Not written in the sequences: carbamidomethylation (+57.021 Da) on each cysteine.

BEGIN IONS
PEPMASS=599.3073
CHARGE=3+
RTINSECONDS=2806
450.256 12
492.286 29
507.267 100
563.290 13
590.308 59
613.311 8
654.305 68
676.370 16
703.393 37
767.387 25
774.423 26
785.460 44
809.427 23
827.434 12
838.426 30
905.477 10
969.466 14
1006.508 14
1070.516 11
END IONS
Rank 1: LANQWLTMALM(+15.99)GGFAR (90%)
Mods: oxidation on M11; Matched intensity: 73%; Bonds covered: 7 of 15; Species: Arabidopsis thaliana; Observed mass: 1794.900 Da
Labelled peaks:
- 507.267: y5
- 654.305: y6
- 767.387: y7
- 838.426: y8
- 969.466: y9
- 1070.516: y10
- 613.311: b5
- 590.308: y6-CH4SO
- 703.393: y7-CH4SO
- 774.423: y8-CH4SO
- 809.427: b7-H2O

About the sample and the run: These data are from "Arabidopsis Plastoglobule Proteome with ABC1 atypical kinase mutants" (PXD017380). Sampled organism(s): Arabidopsis thaliana. Experimental condition: strain: Col-0; time: 2.5 weeks growth; medium: soil, 16 hour photoperiod. Digest: trypsin. Data acquired on Q Exactive.